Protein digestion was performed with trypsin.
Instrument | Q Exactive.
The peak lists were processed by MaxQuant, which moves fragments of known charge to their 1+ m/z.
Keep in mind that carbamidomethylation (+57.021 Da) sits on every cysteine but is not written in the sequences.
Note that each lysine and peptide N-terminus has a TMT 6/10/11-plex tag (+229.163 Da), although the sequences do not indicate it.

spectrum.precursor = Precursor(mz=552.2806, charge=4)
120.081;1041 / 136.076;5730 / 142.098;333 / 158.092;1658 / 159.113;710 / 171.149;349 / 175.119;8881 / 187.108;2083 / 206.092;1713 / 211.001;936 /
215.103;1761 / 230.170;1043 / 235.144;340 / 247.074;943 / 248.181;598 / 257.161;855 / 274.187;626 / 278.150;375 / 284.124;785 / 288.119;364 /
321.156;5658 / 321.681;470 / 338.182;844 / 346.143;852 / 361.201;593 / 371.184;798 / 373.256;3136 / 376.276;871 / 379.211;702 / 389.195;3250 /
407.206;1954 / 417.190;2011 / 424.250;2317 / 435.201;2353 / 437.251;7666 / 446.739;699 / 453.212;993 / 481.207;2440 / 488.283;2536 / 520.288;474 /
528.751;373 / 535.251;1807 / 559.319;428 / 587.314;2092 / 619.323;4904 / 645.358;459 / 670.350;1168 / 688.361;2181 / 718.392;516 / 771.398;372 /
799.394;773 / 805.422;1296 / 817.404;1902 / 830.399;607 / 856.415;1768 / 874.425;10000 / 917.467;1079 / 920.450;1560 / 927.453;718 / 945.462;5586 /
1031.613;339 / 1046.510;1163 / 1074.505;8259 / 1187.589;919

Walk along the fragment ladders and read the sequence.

Since the precursor at m/z 552.2806 has charge 4+, its neutral mass is 2205.093 Da.

y series from the C-terminal end, starting value H2O + H+ (19.018):
y1 175.119: +156.101 = R
y2 274.187: +99.068 = V
y3 373.256: +99.069 = V
y4 488.283: +115.027 = D
y5 619.323: +131.040 = M
y6 718.392: +99.069 = V
y7 805.422: +87.030 = S
y8 920.450: +115.028 = D
The whole peptide (MH+) lies 1285.65 above the last y ion, matching a gap (residues unknown)

Reading from the N-terminal end, the b series starts at a proton (1.007):
b2 424.250: +423.243 = tentatively G + H, after taking off the terminal +229.16, order unknown
b3 587.314: +163.064 = Y
b4 688.361: +101.047 = T
b5 817.404: +129.043 = E
b6 874.425: +57.021 = G
b7 945.462: +71.037 = A
b8 1074.505: +129.043 = E
b9 1187.589: +113.084 = L/I

Across the two ladders, b 1187.589 to the complement of y 920.450: 99.07 = V

Together the steps give {423.243}YTEGAELVDSVMDVVR, with each open stretch written as its mass. I and L are not distinguished.

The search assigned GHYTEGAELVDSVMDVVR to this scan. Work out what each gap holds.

[TMT6plex]-GH weighs 423.243, for the gap of 423.243.
Its calculated mass is 2205.094 Da, and the precursor gives 2205.093.

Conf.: 99%
Fragment assignments: Imm-Y (136.076), y1-NH3 (158.092), internal-SV-CO (159.113), y1 (175.119), internal-SV (187.108), internal-VD (215.103), intact tag (230.170), internal-MD (247.074), y2-NH3 (257.161), y2 (274.187), internal-TEG (288.119), internal-VMD (346.143), y3 (373.256), b2 (424.250), y4 (488.283), b8-H2O^2+ (528.751), a3 (559.319), b3 (587.314), y5 (619.323), b4-H2O (670.350), b4 (688.361), y6 (718.392), b5-H2O (799.394), y7 (805.422), b5 (817.404), b6-H2O (856.415), b6 (874.425), a7 (917.467), y8 (920.450), b7-H2O (927.453), b7 (945.462), a8 (1046.510), b8 (1074.505), b9 (1187.589)